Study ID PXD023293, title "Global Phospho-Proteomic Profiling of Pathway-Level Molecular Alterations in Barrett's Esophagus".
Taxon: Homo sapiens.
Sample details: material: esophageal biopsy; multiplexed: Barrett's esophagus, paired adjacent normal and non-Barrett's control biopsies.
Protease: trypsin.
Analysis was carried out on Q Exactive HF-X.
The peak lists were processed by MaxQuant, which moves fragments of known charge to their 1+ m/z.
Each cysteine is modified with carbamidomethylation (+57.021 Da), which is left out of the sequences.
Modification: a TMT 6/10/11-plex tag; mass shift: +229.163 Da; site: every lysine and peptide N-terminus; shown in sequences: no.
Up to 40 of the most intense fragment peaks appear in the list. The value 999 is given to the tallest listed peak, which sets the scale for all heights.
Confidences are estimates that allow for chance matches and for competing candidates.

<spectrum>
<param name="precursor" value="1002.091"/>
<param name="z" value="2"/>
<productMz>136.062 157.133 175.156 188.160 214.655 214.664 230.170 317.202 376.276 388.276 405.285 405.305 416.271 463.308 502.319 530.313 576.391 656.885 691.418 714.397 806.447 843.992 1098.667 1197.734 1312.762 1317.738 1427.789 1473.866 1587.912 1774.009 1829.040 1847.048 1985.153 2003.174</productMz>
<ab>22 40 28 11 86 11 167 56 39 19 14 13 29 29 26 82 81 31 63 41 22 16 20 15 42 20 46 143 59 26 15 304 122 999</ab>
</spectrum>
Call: SVNPNKVDDLSK
Assignment confidence: 0.99
Chemical formula: C79[13C]12H154N19[15N]3O27 | Calculated mass: 2002.1667 Da | Explained intensity: 74% | Cleavages seen: 9 of 11 | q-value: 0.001 | Source protein: Gastrokine-1 (GKN1, Q9NS71) | Residues: 122-133 | Observed mass: 2002.167 Da | Cleavage: one end was not made by the enzyme | Stretches of unproven order: P4-K6
Annotated peaks:
230.170 → tag ion
317.202 → b1
376.276 → y1
388.276 → a2
416.271 → b2
463.308 → y2
502.319 → a3
530.313 → b3
576.391 → y3
656.885 → b8^2
691.418 → y4
714.397 → b9^2
806.447 → y5
843.992 → y11^2
1098.667 → b6
1197.734 → b7
1312.762 → b8
1427.789 → b9
1473.866 → y9
1587.912 → y10
2003.174 → prec